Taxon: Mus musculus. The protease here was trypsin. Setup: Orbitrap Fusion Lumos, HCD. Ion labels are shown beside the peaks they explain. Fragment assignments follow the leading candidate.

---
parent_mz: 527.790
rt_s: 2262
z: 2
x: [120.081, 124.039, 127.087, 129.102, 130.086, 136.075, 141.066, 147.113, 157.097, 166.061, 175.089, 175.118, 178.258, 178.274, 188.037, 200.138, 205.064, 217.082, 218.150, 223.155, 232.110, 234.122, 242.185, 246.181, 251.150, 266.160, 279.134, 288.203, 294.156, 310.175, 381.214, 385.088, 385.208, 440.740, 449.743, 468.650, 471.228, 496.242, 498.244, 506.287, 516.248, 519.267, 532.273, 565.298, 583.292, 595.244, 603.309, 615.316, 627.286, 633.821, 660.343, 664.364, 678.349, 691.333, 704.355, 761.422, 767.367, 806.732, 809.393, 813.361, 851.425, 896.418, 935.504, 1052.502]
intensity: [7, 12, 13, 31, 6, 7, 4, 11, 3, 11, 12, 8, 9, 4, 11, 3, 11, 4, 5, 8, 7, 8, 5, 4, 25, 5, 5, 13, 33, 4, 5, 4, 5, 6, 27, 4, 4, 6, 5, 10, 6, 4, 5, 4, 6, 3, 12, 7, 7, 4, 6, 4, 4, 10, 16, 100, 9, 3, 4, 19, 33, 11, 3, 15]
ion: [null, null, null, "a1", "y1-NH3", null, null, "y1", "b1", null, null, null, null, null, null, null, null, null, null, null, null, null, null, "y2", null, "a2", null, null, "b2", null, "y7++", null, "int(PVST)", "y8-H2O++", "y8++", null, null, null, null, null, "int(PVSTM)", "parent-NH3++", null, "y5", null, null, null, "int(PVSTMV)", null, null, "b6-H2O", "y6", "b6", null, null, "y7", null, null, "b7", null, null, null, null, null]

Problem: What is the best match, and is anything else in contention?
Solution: [Carbamyl]-IHPVSTMVK
Certainty: good